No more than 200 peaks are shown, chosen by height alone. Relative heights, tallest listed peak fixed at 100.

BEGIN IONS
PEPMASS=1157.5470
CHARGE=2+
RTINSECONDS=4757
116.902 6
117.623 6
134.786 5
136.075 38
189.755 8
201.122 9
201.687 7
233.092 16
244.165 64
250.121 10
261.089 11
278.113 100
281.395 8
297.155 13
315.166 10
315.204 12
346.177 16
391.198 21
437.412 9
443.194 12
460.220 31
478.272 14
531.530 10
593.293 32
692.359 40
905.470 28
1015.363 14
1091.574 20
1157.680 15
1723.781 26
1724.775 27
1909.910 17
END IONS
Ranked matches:
1. YNISINSDSNDSVNVVDYAPK	firm
Chemical formula: C99H152N26O38; Intensity explained: 75%; Bonds covered: 9 of 20
Peak labels:
136.075,Imm-Y
201.122,IS internal
244.165,y2
250.121,a2
261.089,b2-NH3
278.113,b2
297.155,NIS-H2O internal
315.166,NIS internal
315.204,y3
391.198,b3
460.220,b4-H2O
593.293,y5
692.359,y6
905.470,y8
1091.574,y10
1723.781,y16
1724.775,y16 13C

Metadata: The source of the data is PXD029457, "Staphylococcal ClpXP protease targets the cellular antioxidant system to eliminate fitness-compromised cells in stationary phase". Organism: Staphylococcus aureus. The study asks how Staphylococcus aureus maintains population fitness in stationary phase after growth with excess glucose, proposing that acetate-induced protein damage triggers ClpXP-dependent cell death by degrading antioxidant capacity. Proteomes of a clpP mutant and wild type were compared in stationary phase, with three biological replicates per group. The sample was digested using trypsin. Acquired on Orbitrap Fusion Lumos.